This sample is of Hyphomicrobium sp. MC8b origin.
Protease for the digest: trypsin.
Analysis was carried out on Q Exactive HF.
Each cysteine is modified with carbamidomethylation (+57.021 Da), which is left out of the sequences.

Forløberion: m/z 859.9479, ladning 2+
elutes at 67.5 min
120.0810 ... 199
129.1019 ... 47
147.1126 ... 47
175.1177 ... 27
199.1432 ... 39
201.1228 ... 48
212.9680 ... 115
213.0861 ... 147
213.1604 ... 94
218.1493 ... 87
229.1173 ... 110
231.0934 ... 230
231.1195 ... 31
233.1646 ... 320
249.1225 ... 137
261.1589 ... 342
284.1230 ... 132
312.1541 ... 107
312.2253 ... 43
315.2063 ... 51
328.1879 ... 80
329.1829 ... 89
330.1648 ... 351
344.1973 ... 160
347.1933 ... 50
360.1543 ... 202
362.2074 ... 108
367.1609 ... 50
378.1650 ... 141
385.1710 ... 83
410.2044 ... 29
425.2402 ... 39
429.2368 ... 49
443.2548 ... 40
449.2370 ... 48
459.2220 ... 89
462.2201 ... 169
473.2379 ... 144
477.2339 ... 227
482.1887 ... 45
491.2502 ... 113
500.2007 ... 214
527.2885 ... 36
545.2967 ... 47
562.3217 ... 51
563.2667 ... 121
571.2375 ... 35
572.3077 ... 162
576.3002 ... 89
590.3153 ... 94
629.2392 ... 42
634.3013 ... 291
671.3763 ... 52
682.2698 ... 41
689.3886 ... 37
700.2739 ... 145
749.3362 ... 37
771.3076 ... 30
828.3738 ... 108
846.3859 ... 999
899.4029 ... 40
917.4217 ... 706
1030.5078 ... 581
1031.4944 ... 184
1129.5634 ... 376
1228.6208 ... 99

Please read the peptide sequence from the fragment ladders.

Precursor record: m/z 859.9479 | charge 2+ | neutral mass 1717.881 Da.

The y series is read from the C-terminus and starts from water plus a proton (19.018):
y1 147.1126: +128.0948 = K
y2 218.1493: +71.0367 = A
y3 347.1933: +129.0440 = E
y4 462.2201: +115.0268 = D
y5 563.2667: +101.0466 = T
y6 634.3013: +71.0346 = A
y7 749.3362: +115.0349 = D
y8 846.3859: +97.0497 = P
y9 917.4217: +71.0358 = A
y10 1030.5078: +113.0861 = L/I
y11 1129.5634: +99.0556 = V
Taking the last y ion from MH+ leaves 589.33 = residues left unassigned

b series, N-terminal end first, starting from the mass of a proton (1.007):
b2 261.1589: +260.1516 = a gap (could be F + L/I, in either order)
b3 362.2074: +101.0485 = T
b4 491.2502: +129.0428 = E
b5 590.3153: +99.0651 = V
b6 689.3886: +99.0733 = V

So far the sequence reads [gap 260.1516]TEVVLAPDATDEAK, with masses in place of the unread parts. I and L are not distinguished.

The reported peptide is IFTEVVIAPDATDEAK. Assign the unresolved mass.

260.1516 Da is IF, whose residues add up to 260.152.
The peptide's calculated mass is 1717.877 Da.

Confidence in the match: high
What each peak is:
- y1, 147.1126
- y2, 218.1493
- y3, 347.1933
- y4, 462.2201
- y5, 563.2667
- y6, 634.3013
- y7, 749.3362
- y8, 846.3859
- y9, 917.4217
- y9^2, 459.2220
- y10, 1030.5078
- y11, 1129.5634
- b2, 261.1589
- b3, 362.2074
- b4, 491.2502
- b5, 590.3153
- b6, 689.3886
- y1-H2O, 129.1019
- y2-NH3, 201.1228
- y3-H2O, 329.1829
- y3-NH3, 330.1648
- y8-H2O, 828.3738
- y9-H2O, 899.4029
- b3-H2O, 344.1973
- b4-H2O, 473.2379
- b5-H2O, 572.3077
- b6-H2O, 671.3763
- a2, 233.1646
- a5, 562.3217
- internal VV, 199.1432
- internal PD, 213.0861
- internal VI, 213.1604
- internal EV, 229.1173
- internal FT, 249.1225
- internal APD, 284.1230
- internal EVV, 328.1879
- internal FTE-H2O, 360.1543
- internal FTE, 378.1650
- internal PDAT, 385.1710
- internal TEVV, 429.2368
- internal FTEV, 477.2339
- internal PDATD, 500.2007
- internal PDATDE, 629.2392
- immonium F, 120.0810